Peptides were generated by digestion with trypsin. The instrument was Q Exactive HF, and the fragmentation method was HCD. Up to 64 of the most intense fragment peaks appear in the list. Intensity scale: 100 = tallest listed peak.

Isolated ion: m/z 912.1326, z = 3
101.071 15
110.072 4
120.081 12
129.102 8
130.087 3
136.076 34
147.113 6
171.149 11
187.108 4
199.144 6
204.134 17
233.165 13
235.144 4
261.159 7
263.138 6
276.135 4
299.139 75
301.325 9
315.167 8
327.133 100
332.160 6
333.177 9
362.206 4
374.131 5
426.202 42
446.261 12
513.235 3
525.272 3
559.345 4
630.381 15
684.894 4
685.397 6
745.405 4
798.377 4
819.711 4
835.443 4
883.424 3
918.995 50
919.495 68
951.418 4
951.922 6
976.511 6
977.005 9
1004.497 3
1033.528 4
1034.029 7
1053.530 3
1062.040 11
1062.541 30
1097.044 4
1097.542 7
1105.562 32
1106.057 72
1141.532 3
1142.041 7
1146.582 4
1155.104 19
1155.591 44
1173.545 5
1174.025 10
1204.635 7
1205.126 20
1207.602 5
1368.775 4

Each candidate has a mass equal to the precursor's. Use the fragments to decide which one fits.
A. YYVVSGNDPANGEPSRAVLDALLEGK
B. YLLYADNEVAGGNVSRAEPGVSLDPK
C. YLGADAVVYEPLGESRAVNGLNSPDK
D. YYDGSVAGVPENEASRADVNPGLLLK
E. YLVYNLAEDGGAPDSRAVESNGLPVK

Choice A, YYVVSGNDPANGEPSRAVLDALLEGK. Matched b and y ion counts: 18 for A, 1 for B, 1 for C, 3 for D and 1 for E.

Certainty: 0.90
Fragment annotation:
  129.102 y(1)-H2O
  130.087 y(1)-NH3
  136.076 imm. Y
  147.113 y(1)
  171.149 internal VV-CO
  187.108 y(2)-NH3
  199.144 internal VV
  204.134 y(2)
  235.144 internal YV-CO
  263.138 internal YV
  299.139 a(2)
  315.167 y(3)-H2O
  327.133 b(2)
  333.177 y(3)
  362.206 internal YVV
  374.131 internal SGND
  426.202 b(3)
  446.261 y(4)
  525.272 b(4)
  559.345 y(5)
  630.381 y(6)
  684.894 y(13)^2
  685.397 y(13)^2 M+1
  745.405 y(7)
  918.995 y(18)^2
  919.495 y(18)^2 M+1
  976.511 y(19)^2
  977.005 y(19)^2 M+1
  1033.528 y(20)^2
  1034.029 y(20)^2 M+1
  1053.530 y(21)-NH3^2
  1062.040 y(21)^2
  1097.044 y(22)-NH3^2
  1097.542 y(22)-NH3^2 M+1
  1105.562 y(22)^2
  1106.057 y(22)^2 M+1
  1146.582 y(23)-NH3^2
  1204.635 y(24)^2
  1368.775 y(13)